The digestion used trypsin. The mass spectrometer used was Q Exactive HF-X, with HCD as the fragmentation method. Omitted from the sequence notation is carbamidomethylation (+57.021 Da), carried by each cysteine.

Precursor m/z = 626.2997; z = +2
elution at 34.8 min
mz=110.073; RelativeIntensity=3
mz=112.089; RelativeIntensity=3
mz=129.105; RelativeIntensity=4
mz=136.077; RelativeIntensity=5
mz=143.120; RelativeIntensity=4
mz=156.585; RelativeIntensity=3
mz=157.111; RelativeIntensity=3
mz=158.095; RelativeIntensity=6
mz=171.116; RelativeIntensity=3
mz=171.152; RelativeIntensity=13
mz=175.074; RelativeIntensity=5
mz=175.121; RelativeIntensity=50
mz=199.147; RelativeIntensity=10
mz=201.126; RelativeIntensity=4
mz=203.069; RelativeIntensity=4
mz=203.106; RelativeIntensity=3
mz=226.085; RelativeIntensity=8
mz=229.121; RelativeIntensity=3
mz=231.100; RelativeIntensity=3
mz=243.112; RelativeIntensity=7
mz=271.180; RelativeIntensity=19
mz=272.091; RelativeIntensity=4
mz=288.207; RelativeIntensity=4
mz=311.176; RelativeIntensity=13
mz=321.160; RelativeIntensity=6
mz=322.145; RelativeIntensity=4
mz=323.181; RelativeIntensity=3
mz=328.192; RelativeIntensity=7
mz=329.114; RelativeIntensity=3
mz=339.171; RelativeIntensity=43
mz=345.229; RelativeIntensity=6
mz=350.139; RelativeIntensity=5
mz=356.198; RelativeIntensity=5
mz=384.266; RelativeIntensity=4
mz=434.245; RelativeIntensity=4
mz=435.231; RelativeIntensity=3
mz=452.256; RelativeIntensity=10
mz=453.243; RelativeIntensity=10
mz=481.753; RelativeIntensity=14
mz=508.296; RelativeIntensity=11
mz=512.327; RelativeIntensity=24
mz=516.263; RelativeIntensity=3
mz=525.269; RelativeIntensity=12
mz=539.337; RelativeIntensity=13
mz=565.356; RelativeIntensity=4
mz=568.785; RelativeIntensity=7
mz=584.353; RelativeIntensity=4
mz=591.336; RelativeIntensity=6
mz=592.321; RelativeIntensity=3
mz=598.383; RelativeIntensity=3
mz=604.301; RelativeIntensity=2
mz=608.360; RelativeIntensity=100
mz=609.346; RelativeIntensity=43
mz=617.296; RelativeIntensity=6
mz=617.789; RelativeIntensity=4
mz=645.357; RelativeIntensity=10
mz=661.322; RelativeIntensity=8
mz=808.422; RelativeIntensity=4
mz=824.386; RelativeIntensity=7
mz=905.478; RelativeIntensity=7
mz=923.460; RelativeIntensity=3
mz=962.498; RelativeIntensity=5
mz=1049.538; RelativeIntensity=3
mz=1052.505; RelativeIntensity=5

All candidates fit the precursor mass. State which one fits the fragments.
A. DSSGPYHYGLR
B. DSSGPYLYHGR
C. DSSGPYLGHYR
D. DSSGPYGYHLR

A
Series b and y, matched ions: 14 for A, 11 for B, 11 for C and 12 for D.

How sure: almost certain
Peak assignments: 110.073 immonium H, 112.089 immonium R-NH3, 136.077 immonium Y, 157.111 y1-H2O, 158.095 y1-NH3, 175.074 a2, 175.121 y1, 203.069 b2, 271.180 y2-NH3, 272.091 b3-H2O, 288.207 y2, 323.181 y5++, 329.114 b4-H2O, 345.229 y3, 453.243 y7++, 481.753 y8++, 508.296 y4, 516.263 y9-H2O++, 525.269 y9++, 568.785 y10++, 617.296 parent-H2O++, 617.789 parent-NH3++, 645.357 y5, 808.422 y6, 905.478 y7, 962.498 y8, 1049.538 y9
Probable co-eluting peptide: VVEVYGPESSGK (2+, m/z 625.83): 199.147 b2, 328.192 b3, 604.301 y6, 661.322 y7, 824.386 y8, 923.460 y9, 1052.505 y10